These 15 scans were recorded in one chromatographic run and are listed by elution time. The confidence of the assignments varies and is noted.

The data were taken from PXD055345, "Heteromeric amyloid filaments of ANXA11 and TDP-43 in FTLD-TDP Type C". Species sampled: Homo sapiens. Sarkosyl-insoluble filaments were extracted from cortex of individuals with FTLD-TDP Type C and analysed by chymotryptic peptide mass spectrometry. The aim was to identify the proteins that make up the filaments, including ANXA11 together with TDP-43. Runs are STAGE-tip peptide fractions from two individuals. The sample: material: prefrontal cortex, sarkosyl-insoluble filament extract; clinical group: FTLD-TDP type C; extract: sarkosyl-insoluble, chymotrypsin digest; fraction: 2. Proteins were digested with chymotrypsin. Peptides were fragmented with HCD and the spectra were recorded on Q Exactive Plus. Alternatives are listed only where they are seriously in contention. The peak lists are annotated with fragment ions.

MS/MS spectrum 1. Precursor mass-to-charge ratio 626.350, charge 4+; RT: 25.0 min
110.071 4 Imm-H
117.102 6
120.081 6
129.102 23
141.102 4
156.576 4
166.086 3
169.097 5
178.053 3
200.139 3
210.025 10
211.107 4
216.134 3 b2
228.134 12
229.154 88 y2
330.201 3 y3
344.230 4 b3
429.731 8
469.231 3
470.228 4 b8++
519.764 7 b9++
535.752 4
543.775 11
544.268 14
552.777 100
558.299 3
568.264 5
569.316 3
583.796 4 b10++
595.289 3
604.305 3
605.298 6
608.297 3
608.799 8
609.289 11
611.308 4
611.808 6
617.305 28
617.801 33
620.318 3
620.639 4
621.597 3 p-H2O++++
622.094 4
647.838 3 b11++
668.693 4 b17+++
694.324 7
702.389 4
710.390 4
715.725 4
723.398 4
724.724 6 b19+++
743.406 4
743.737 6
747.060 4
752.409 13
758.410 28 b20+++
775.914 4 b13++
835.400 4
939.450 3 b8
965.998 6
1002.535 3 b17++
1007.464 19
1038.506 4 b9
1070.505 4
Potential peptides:
#1 KSKHEEEAVQKQKPKVEPATPL as its M+1 isotope - highly likely
Calculated monoisotopic mass: 2500.3649 Da; Intensity explained: 29%

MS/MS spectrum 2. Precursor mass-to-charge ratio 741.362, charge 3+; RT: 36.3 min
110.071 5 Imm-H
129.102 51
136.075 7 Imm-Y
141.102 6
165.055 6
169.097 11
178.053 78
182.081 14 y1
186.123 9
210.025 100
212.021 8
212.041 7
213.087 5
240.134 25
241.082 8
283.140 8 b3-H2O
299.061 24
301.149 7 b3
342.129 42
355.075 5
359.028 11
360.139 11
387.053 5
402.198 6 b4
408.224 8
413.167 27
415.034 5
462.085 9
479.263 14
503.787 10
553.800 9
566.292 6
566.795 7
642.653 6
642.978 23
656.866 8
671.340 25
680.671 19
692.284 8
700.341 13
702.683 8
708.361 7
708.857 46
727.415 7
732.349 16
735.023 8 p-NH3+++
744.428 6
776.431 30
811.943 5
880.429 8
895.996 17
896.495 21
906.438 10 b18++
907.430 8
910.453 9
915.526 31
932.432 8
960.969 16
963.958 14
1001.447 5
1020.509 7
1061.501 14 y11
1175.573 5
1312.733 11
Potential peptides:
#1 DGKTGEKVC[Carbamidomethyl]ALGGSKAHDGGIY as its M+2 isotope - highly likely
Calculated monoisotopic mass: 2219.0641 Da; Intensity explained: 8%

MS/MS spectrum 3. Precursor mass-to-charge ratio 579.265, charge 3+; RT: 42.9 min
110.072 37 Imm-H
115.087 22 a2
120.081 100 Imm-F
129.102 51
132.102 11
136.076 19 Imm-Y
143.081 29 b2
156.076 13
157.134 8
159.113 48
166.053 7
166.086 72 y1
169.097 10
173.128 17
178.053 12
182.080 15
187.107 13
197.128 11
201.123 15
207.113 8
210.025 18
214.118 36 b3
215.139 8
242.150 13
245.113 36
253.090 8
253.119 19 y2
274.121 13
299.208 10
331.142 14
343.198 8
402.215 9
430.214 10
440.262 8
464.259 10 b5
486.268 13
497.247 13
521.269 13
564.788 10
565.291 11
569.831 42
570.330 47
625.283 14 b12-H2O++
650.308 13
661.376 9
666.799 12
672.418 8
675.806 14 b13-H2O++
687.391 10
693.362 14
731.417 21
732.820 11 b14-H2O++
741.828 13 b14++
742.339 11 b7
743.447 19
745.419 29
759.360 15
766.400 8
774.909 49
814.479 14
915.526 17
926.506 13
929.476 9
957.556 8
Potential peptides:
#1 AAAIHDYEHTGTTNSF as its M+1 isotope - highly likely
Calculated monoisotopic mass: 1733.7645 Da; Intensity explained: 33%

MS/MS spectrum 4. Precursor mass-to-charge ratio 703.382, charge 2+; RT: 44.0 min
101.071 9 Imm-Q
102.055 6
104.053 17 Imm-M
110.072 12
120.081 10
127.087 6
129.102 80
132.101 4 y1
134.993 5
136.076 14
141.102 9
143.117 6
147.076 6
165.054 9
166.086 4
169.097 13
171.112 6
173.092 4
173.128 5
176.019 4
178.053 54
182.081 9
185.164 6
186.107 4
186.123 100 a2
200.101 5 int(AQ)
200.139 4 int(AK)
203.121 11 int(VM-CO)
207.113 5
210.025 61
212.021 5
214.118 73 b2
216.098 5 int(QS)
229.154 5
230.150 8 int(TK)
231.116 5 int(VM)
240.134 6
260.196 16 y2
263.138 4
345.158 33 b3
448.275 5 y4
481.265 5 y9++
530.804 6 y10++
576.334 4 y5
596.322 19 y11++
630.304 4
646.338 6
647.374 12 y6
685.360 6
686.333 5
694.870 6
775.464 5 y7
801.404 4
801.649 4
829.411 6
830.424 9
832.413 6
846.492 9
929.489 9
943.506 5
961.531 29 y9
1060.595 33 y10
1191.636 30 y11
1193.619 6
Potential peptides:
#1 NVMVDAKAQSTKL as its M+1 isotope - almost certain
Calculated monoisotopic mass: 1403.7442 Da; Intensity explained: 50%

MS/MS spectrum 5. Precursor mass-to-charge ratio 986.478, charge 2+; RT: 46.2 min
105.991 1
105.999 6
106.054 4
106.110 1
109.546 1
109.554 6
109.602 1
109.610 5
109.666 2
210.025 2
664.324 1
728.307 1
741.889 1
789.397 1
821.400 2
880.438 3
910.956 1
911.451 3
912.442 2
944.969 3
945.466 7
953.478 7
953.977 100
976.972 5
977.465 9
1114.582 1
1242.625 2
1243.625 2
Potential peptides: unidentified

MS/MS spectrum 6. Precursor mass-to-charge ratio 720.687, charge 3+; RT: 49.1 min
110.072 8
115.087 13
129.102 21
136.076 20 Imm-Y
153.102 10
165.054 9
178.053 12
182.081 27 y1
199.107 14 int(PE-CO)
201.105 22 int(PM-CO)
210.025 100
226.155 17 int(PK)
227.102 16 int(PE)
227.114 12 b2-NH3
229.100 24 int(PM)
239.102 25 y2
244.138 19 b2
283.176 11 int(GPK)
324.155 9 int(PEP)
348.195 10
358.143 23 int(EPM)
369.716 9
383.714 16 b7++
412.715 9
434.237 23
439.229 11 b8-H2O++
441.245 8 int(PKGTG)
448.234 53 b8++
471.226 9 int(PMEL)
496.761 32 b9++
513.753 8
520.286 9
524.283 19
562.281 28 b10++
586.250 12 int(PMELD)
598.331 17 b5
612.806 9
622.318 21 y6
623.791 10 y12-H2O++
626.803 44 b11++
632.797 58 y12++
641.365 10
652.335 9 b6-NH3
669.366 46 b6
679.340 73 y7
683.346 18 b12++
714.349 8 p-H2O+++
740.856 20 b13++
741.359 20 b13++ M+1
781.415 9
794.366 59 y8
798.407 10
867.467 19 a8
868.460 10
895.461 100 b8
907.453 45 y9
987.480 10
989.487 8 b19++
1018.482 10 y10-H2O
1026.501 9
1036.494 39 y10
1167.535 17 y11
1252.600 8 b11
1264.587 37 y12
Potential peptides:
#1 SRPKEAPEPMELDGPKGTGY as its M+1 isotope - almost certain
Calculated monoisotopic mass: 2158.0365 Da; Intensity explained: 77%

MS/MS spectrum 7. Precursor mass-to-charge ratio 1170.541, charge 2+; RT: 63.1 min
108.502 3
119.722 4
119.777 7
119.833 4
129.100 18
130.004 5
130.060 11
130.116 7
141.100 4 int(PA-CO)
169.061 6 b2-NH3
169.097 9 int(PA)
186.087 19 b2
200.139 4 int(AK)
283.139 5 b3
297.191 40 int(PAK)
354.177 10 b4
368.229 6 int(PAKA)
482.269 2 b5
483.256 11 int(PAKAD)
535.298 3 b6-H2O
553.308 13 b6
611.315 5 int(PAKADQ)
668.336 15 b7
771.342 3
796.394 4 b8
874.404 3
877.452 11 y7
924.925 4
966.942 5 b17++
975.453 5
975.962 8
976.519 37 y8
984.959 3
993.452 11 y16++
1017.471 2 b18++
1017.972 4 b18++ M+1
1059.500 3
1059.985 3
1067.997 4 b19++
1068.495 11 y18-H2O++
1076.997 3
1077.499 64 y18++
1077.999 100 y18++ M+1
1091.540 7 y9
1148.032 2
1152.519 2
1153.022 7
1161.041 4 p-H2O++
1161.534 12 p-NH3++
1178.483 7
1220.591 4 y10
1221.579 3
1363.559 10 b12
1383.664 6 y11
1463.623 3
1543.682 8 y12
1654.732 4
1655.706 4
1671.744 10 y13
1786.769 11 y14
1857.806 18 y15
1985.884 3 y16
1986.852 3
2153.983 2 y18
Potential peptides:
#1 GQPAKADQC[Carbamidomethyl]YEDVRVSQTTW as its M+1 isotope - almost certain
Calculated monoisotopic mass: 2338.0648 Da; Intensity explained: 79%

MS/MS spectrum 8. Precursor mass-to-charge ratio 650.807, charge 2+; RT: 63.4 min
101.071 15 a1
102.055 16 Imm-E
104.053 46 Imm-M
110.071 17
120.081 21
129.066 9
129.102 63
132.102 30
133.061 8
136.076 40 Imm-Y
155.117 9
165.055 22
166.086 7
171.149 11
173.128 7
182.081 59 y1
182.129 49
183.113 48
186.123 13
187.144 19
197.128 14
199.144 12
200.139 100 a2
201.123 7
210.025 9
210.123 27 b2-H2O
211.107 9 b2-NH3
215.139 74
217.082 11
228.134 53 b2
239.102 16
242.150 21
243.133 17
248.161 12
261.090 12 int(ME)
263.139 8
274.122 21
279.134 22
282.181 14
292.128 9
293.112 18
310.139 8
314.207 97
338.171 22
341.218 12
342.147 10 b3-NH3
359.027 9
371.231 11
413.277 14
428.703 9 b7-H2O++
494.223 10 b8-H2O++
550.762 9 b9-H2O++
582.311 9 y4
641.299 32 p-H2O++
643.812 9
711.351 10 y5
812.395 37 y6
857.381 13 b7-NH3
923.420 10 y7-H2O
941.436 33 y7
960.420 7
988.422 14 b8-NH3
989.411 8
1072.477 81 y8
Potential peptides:
#1 QVMETERMIY as its M+1 isotope - almost certain
Calculated monoisotopic mass: 1298.5999 Da; Intensity explained: 45%

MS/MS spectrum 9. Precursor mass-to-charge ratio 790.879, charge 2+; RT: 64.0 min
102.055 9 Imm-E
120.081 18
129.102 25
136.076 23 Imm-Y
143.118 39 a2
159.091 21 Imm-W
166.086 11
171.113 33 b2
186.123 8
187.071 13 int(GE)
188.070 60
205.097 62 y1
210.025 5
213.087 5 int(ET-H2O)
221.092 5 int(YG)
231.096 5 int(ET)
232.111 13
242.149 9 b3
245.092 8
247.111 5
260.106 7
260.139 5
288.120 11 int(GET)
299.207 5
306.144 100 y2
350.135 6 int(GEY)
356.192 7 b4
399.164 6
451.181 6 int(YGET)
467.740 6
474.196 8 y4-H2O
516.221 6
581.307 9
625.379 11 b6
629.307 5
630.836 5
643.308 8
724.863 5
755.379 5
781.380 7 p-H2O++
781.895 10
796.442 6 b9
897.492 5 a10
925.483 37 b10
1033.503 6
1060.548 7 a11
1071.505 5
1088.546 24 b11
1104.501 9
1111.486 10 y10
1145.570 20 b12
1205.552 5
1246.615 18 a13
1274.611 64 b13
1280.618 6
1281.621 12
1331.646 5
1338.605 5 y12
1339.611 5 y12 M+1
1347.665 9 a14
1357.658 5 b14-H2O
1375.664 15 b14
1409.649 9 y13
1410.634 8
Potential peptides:
#1 AVANIRGGGEYGETW as its M+1 isotope - almost certain
Calculated monoisotopic mass: 1578.7427 Da; Intensity explained: 68%

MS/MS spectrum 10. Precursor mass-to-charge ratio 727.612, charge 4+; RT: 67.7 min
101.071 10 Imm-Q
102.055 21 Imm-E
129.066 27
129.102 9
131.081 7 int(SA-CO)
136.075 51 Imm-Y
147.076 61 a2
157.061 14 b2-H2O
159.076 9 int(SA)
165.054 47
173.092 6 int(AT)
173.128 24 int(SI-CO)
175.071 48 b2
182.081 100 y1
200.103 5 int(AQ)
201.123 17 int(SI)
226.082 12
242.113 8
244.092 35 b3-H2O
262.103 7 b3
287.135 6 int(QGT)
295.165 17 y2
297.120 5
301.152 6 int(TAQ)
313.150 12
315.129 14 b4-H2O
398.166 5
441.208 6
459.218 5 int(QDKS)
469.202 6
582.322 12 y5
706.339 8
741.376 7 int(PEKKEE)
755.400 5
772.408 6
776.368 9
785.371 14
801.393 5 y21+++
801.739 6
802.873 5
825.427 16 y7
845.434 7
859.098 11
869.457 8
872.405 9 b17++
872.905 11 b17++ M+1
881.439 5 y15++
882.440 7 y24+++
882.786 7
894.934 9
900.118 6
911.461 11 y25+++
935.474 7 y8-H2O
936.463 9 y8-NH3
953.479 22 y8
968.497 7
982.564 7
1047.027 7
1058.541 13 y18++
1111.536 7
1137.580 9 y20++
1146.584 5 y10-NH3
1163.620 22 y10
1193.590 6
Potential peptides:
#1 SSSATAQGTPEKKEEPDPLQDKSISLY as its M+1 isotope - highly likely
Calculated monoisotopic mass: 2905.4193 Da; Intensity explained: 70%

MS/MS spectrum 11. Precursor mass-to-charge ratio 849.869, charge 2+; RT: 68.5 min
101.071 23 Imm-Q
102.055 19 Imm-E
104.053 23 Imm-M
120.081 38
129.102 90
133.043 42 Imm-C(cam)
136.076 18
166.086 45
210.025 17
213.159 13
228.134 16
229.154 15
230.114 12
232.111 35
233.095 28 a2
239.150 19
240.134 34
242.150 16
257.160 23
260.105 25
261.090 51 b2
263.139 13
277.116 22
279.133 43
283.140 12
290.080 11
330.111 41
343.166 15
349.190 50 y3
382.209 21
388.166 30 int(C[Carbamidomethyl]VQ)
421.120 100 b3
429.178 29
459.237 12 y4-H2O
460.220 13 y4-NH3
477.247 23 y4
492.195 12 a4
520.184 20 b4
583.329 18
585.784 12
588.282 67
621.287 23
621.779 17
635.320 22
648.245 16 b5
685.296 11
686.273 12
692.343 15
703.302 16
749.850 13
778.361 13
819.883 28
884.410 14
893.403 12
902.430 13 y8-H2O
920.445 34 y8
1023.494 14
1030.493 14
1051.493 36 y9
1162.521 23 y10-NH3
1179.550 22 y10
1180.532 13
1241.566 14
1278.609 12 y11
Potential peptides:
#1 MEC[Carbamidomethyl]VQMTQDVQKAM - almost certain
Calculated monoisotopic mass: 1697.7245 Da; Intensity explained: 38%; Cleavage: one end was not made by the enzyme

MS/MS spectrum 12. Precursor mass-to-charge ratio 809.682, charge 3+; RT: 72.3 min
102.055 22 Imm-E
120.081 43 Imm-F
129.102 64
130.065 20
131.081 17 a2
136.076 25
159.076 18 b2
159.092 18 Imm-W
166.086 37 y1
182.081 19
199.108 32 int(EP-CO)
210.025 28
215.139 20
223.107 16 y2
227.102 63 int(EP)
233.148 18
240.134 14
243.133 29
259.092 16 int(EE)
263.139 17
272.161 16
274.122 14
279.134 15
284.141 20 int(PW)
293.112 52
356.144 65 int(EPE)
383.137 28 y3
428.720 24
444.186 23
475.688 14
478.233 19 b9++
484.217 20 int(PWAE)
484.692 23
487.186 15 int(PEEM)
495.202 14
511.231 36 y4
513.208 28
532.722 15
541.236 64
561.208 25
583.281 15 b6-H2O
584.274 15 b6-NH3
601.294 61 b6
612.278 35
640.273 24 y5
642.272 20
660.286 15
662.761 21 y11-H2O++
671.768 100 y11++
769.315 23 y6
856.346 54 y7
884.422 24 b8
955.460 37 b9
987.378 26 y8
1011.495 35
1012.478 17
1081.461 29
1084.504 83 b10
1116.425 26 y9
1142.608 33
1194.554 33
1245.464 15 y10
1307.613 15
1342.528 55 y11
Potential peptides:
#1 ASGEKQPWAEPEEMSEEKC[Carbamidomethyl]GF as its M+1 isotope - almost certain
Calculated monoisotopic mass: 2425.0202 Da; Intensity explained: 57%

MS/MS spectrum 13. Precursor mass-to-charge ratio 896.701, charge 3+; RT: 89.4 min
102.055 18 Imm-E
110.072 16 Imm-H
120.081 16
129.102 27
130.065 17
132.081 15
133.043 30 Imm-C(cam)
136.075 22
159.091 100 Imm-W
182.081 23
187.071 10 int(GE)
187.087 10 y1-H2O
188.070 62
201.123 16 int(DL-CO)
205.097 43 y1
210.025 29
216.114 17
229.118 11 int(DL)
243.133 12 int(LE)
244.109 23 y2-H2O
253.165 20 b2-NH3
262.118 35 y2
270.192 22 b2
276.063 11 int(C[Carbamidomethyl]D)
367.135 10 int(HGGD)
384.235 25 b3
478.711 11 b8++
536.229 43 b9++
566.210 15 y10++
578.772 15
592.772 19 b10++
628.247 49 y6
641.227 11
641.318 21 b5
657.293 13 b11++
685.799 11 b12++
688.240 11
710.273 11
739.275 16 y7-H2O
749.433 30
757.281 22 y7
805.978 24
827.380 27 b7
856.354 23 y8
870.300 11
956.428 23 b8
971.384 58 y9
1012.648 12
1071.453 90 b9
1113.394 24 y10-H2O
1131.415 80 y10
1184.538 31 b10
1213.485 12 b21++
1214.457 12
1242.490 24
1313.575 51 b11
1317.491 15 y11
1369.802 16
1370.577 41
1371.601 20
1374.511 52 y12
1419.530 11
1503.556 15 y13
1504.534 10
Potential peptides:
#1 LRNPC[Carbamidomethyl]GEEDLEGWC[Carbamidomethyl]DVEHGGDGW as its M+1 isotope - almost certain
Calculated monoisotopic mass: 2686.0813 Da; Intensity explained: 70%

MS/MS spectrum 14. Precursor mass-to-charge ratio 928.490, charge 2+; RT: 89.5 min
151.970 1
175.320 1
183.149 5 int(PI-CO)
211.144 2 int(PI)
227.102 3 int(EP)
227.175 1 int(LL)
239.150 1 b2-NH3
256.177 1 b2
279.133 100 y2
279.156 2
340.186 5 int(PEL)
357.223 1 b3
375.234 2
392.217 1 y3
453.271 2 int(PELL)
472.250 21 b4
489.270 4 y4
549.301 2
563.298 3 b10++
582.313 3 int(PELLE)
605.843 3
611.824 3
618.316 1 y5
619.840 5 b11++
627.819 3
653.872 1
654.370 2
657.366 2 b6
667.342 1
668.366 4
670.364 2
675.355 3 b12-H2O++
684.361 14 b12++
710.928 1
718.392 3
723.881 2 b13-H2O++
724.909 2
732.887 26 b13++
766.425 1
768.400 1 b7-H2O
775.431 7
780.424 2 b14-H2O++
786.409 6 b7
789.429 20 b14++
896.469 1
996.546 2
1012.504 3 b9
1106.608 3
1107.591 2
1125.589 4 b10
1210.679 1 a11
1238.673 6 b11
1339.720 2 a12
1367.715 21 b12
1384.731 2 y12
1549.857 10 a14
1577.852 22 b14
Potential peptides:
#1 VRTN[Deamidated]GKEPELLEPIPY - almost certain
Calculated monoisotopic mass: 1854.9727 Da; Intensity explained: 86%

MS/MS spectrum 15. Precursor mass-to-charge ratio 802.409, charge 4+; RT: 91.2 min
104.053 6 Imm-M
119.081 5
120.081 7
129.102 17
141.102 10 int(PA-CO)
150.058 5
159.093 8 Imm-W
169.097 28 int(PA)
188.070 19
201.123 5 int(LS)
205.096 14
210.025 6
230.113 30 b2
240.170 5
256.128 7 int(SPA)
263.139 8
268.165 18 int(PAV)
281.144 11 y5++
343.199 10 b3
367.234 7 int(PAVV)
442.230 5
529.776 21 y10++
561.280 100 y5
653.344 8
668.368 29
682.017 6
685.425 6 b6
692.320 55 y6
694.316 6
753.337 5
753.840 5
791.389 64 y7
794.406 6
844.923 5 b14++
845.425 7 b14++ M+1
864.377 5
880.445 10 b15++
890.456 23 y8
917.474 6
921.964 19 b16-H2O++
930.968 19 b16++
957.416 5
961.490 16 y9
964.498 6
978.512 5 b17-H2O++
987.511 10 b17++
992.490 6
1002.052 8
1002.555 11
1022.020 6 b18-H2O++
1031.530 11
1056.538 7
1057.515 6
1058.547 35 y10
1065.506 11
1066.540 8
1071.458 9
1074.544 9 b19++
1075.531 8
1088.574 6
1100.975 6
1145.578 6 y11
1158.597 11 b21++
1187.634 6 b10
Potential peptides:
#1 TQLKTITSQWKEEDATLSSPAVVMPTMGR as its M+1 isotope - almost certain
Calculated monoisotopic mass: 3204.6159 Da; Intensity explained: 68%